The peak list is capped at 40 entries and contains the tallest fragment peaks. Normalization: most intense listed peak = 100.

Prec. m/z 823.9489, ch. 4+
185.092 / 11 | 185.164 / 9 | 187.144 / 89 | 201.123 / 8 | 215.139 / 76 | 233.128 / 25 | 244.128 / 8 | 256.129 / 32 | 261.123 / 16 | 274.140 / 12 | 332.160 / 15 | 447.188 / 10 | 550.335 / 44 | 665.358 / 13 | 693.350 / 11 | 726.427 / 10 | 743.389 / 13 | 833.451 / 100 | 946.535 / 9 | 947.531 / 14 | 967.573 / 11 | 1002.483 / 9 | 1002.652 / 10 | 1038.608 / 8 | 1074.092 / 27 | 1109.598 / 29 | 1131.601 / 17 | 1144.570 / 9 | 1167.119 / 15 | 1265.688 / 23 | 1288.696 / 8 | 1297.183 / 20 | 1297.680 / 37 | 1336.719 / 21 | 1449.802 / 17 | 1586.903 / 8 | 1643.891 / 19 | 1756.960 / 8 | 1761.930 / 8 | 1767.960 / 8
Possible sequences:
1. TLVTTALPYAN[+0.9840]GPVHLGHLAGVYLPADIYVR, 98%
Modified residues: deamidation on N11
Chemical formula: C154H238N38O42
Observed mass: 3291.766 Da
Fragment assignments: 550.335 -> y4 | 665.358 -> y5 | 833.451 -> y7 | 946.535 -> y8 | 1109.598 -> y9 | 1265.688 -> y11 | 1336.719 -> y12 | 1449.802 -> y13 | 1643.891 -> y15 | 1756.960 -> y16 | 947.531 -> y17^2+ | 1074.092 -> y20^2+ | 1131.601 -> y21^2+ | 1167.119 -> y22^2+ | 1297.183 -> y24^2+ | 215.139 -> b2 | 187.144 -> a2 | 201.123 -> internal-VT | 233.128 -> internal-PY-28 | 256.129 -> internal-TTA-18 | 261.123 -> internal-PY | 274.140 -> internal-TTA | 332.160 -> internal-PYA | 447.188 -> internal-PYAN[+0.9840] | 1297.680 -> y24^2+ isotope

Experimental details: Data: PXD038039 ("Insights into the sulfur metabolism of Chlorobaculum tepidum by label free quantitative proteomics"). Sample species: Chlorobaculum tepidum TLS. Sample conditions: material: whole cell lysate; time: 40 hours post incubation. Proteins were subjected to digestion with trypsin. Spectra were acquired by HCD fragmentation.